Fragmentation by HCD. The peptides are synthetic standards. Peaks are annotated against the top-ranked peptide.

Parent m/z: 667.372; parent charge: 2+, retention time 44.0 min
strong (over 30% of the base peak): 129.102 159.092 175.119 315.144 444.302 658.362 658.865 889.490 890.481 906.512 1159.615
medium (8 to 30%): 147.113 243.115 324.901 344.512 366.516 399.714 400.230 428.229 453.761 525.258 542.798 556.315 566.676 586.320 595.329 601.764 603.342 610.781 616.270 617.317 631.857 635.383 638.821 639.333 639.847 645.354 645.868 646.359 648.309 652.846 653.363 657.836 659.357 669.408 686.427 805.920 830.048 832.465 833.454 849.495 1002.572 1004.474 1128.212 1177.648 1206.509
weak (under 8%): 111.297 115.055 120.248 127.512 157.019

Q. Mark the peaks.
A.
y1+ +R: 175.119
y3+ +LR: 444.302
y5+ +LE: 686.427
y6+ +Y: 849.495
y7+ +G: 906.512
y7++: 453.761
y9++ +WI: 603.342
y10++ +G: 631.857
b3+ +AGW: 315.144
b4+ +I: 428.229
b6+ +GY: 648.309
b10+: 1159.615
y4-NH3+: 556.315
y5-NH3+: 669.408
y6-NH3+: 832.465
y7-NH3+: 889.490
y8-NH3+: 1002.572
a4+: 400.230
precursor-H2O++: 658.362
precursor-NH3++: 658.865
immonium W: 159.092

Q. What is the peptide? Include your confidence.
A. AGWIGYLELRR
Conf.: 99%
Competing matches: n/a

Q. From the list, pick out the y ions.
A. y1, y3, y5, y6, y7, y9 and y10.